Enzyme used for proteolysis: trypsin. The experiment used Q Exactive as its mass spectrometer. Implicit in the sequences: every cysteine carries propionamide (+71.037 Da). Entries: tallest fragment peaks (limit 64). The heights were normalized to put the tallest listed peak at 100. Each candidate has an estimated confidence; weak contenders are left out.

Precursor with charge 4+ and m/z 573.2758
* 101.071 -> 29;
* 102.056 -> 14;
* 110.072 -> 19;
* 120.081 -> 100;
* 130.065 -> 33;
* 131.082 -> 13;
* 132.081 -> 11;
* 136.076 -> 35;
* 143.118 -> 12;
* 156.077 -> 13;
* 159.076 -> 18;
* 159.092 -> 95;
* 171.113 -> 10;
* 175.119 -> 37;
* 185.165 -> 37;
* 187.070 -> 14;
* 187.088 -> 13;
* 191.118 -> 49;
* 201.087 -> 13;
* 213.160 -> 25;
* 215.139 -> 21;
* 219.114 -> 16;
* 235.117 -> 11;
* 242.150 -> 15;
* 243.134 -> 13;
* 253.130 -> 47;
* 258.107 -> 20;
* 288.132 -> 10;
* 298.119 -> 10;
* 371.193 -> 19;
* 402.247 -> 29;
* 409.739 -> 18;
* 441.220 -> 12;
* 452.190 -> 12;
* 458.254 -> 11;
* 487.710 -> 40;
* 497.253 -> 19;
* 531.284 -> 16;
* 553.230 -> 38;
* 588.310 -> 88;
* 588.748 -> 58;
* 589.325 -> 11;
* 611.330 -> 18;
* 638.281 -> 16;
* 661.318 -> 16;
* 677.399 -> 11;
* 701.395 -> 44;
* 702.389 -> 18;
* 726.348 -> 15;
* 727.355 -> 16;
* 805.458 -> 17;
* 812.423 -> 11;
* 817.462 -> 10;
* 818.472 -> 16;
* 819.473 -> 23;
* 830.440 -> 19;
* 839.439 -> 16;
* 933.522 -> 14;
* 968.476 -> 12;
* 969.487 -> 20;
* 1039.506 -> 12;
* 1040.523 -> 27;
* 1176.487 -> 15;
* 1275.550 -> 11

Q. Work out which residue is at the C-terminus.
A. Arginine (R)

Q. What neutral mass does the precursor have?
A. The calculation (m/z − 1.00728) × 4 returns 2289.074 Da.

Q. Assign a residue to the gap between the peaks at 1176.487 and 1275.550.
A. The difference is 99.063, which corresponds to valine (V), residue mass 99.068.

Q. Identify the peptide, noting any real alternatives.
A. YNHSTHYAMAVWQLGEAVGR - very high, 99%

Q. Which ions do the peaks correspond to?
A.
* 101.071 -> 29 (imm(Q));
* 102.056 -> 14 (imm(E));
* 110.072 -> 19 (imm(H));
* 120.081 -> 100 (?);
* 130.065 -> 33 (?);
* 131.082 -> 13 (?);
* 132.081 -> 11 (?);
* 136.076 -> 35 (imm(Y));
* 143.118 -> 12 (?);
* 156.077 -> 13 (?);
* 159.076 -> 18 (?);
* 159.092 -> 95 (imm(W));
* 171.113 -> 10 (?);
* 175.119 -> 37 (y1);
* 185.165 -> 37 (?);
* 187.070 -> 14 (?);
* 187.088 -> 13 (?);
* 191.118 -> 49 (?);
* 201.087 -> 13 (?);
* 213.160 -> 25 (?);
* 215.139 -> 21 (?);
* 219.114 -> 16 (?);
* 235.117 -> 11 (?);
* 242.150 -> 15 (?);
* 243.134 -> 13 (?);
* 253.130 -> 47 (?);
* 258.107 -> 20 (int GEA);
* 288.132 -> 10 (?);
* 298.119 -> 10 (?);
* 371.193 -> 19 (int LGEA);
* 402.247 -> 29 (y4);
* 409.739 -> 18 (?);
* 441.220 -> 12 (?);
* 452.190 -> 12 (b7(2+));
* 458.254 -> 11 (?);
* 487.710 -> 40 (b8(2+));
* 497.253 -> 19 (?);
* 531.284 -> 16 (y5);
* 553.230 -> 38 (b9(2+));
* 588.310 -> 88 (y6);
* 588.748 -> 58 (b10(2+));
* 589.325 -> 11 (?);
* 611.330 -> 18 (?);
* 638.281 -> 16 (b11(2+));
* 661.318 -> 16 (?);
* 677.399 -> 11 (?);
* 701.395 -> 44 (y7);
* 702.389 -> 18 (?);
* 726.348 -> 15 (?);
* 727.355 -> 16 (?);
* 805.458 -> 17 (?);
* 812.423 -> 11 (y8-17);
* 817.462 -> 10 (?);
* 818.472 -> 16 (?);
* 819.473 -> 23 (?);
* 830.440 -> 19 (?);
* 839.439 -> 16 (?);
* 933.522 -> 14 (?);
* 968.476 -> 12 (?);
* 969.487 -> 20 (?);
* 1039.506 -> 12 (?);
* 1040.523 -> 27 (?);
* 1176.487 -> 15 (b10);
* 1275.550 -> 11 (b11)

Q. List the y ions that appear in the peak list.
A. y1, y4, y5, y6 and y7.